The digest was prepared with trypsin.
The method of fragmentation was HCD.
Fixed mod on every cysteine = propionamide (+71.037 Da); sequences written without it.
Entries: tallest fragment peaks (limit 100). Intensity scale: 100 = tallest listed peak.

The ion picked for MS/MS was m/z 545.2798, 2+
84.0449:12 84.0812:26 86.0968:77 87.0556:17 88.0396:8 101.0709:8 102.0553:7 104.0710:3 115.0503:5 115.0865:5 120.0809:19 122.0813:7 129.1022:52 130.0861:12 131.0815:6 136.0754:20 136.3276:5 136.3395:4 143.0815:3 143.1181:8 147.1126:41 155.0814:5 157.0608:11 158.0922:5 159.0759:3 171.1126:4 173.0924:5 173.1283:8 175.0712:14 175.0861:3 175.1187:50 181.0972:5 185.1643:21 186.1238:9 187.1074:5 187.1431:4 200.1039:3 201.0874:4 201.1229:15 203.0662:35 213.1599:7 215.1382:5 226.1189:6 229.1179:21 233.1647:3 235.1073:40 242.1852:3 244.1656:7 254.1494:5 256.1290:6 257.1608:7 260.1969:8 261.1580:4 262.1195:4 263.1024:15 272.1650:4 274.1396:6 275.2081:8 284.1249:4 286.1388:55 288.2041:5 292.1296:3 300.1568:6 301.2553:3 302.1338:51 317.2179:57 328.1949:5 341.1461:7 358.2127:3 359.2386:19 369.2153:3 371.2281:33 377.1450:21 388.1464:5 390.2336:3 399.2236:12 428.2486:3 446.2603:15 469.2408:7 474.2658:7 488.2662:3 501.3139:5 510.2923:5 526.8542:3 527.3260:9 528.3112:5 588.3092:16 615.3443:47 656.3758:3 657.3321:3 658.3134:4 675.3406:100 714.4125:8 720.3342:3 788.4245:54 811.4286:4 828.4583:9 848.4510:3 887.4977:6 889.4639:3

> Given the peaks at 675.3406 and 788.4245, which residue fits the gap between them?
A gap of 113.0839 fits leucine or isoleucine (L/I), residue mass 113.0841.

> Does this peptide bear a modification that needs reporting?
None.

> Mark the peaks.
175.1187 y1 +R, 288.2041 y2 +I, 359.2386 y3 +A, 474.2658 y4 +D, 588.3092 y5 +N, 675.3406 y6 +S, 788.4245 y7 +I, 887.4977 y8 +V, 203.0662 b2 +SD, 302.1338 b3 +V, 158.0922 y1-NH3, 657.3321 y6-H2O, 658.3134 y6-NH3, 284.1249 b3-H2O, 175.0712 a2, 274.1396 a3, 300.1568 internal DAI, 388.1464 internal SNDA, 86.0968 imm L/I, 87.0556 imm N, 88.0396 imm D

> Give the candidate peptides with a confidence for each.
- SDVISNDAIR: 99%

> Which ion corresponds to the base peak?
The peak at m/z 675.3406 is the ion y6, which here means the last 6 residues (SNDAIR), charge 1+.

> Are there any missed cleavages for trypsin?
Count: 0.

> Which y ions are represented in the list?
y1, y2, y3, y4, y5, y6, y7 and y8.

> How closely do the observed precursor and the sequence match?
The computed m/z is 545.2804; the error is therefore -1.1 ppm.